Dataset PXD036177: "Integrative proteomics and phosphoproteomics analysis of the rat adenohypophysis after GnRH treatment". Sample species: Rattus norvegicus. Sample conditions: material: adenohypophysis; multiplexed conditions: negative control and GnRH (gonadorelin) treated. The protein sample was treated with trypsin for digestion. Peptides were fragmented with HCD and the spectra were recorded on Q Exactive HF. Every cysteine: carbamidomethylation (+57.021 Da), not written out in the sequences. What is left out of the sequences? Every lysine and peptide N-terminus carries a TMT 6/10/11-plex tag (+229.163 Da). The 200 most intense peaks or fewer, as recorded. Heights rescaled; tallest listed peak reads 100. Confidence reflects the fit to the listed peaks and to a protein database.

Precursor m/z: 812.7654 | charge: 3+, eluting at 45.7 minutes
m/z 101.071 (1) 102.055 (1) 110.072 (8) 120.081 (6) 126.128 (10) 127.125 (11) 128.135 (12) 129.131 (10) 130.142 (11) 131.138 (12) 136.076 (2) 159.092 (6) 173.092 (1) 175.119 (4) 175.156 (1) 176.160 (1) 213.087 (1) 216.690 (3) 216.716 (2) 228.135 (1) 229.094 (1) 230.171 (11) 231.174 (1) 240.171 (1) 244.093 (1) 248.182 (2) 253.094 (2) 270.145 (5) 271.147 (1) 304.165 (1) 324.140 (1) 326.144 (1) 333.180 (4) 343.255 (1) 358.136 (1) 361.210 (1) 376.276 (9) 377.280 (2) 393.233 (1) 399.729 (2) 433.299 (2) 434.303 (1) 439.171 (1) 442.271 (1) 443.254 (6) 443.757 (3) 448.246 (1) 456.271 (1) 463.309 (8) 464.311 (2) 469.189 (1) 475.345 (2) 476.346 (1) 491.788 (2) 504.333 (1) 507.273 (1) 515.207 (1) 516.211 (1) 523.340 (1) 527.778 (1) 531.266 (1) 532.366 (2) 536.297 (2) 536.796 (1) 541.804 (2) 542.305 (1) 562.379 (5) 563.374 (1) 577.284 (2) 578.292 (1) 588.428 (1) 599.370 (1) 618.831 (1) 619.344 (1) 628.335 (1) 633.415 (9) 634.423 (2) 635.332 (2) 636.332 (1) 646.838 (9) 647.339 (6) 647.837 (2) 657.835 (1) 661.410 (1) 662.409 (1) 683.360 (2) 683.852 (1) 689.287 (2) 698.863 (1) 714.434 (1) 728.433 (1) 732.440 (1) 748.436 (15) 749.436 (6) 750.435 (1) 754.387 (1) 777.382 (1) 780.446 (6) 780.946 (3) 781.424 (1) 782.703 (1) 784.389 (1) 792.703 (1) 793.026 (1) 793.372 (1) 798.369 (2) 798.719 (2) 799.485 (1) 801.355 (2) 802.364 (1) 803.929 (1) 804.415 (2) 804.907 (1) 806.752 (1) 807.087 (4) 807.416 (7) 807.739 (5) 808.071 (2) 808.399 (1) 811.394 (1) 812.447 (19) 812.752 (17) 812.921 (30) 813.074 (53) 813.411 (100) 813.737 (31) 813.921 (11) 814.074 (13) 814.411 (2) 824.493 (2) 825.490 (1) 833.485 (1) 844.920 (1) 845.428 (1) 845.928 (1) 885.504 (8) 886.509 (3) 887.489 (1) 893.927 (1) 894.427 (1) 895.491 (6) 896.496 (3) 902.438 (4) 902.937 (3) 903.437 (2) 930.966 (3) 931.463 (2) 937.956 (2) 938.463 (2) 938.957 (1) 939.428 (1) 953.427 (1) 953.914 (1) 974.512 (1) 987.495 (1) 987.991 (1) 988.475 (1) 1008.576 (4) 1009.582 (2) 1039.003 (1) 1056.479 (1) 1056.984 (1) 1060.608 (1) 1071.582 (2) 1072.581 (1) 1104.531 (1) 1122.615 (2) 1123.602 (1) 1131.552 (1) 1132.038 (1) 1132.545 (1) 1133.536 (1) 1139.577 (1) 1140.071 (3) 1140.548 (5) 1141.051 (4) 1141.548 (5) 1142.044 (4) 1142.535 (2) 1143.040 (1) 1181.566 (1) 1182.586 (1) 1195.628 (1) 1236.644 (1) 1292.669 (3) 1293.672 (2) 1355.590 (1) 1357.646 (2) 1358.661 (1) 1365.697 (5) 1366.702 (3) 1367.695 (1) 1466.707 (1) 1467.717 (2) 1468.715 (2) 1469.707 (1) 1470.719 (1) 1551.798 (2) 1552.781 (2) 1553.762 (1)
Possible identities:
1. YNQLFINNEWHDAVSK | 0.99
Modified residues: only the fixed ones
Formula: C106[13C]8H168N26[15N]2O31
Mass error: +4.3 ppm
Bonds covered: 14 of 15
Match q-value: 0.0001
Protein's organism: Rattus norvegicus
Neutral mass: 2435.274 Da
Labelled peaks: [(748.44, "y(5)"), (128.14, "reporter"), (131.14, "reporter"), (230.17, "cleaved tag"), (130.14, "reporter"), (127.13, "reporter"), (126.13, "reporter"), (129.13, "reporter"), (376.28, "y(1)"), (633.42, "y(4)"), (463.31, "y(2)"), (110.07, "immonium H"), (885.50, "y(6)"), (807.42, "precursor-NH3+++ iso1"), (895.49, "b(5)"), (159.09, "immonium W"), (120.08, "immonium F"), (443.25, "y(6)++"), (749.44, "y(5) iso1"), (562.38, "y(3)"), (1365.70, "b(9)"), (807.09, "precursor-NH3+++"), (1008.58, "b(6)"), (902.44, "b(12)++"), (902.94, "b(12)++ iso1"), (1366.70, "b(9) iso1"), (886.51, "y(6) iso1"), (896.50, "b(5) iso1"), (443.76, "y(6)++ iso1"), (635.33, "b(3)"), (136.08, "immonium Y"), (253.09, "int HD"), (938.46, "b(13)++ iso1"), (1009.58, "b(6) iso1"), (937.96, "b(13)++"), (634.42, "y(4) iso1"), (536.30, "y(7)++"), (903.44, "b(12)++ iso2"), (1122.62, "b(7)"), (377.28, "y(1) iso1"), (1551.80, "b(10)"), (464.31, "y(2) iso1"), (1071.58, "y(7)"), (102.06, "immonium E"), (806.75, "precursor-H2O+++"), (358.14, "int NNE"), (844.92, "b(11)++"), (987.50, "b(14)++"), (845.43, "b(11)++ iso1"), (938.96, "b(13)++ iso2"), (1367.70, "b(9) iso2"), (1236.64, "b(8)"), (244.09, "int NE"), (231.17, "cleaved tag iso1"), (393.23, "b(1)"), (750.44, "y(5) iso2"), (636.33, "b(3) iso1"), (894.43, "b(12)-NH3++ iso1"), (536.80, "y(7)++ iso1"), (1072.58, "y(7) iso1"), (845.93, "b(11)++ iso2"), (439.17, "int WHD"), (507.27, "b(2)"), (657.84, "y(9)++"), (101.07, "immonium Q"), (527.78, "y(7)-NH3++"), (229.09, "int NN"), (893.93, "b(12)-NH3++"), (987.99, "b(14)++ iso1"), (228.14, "int IN")]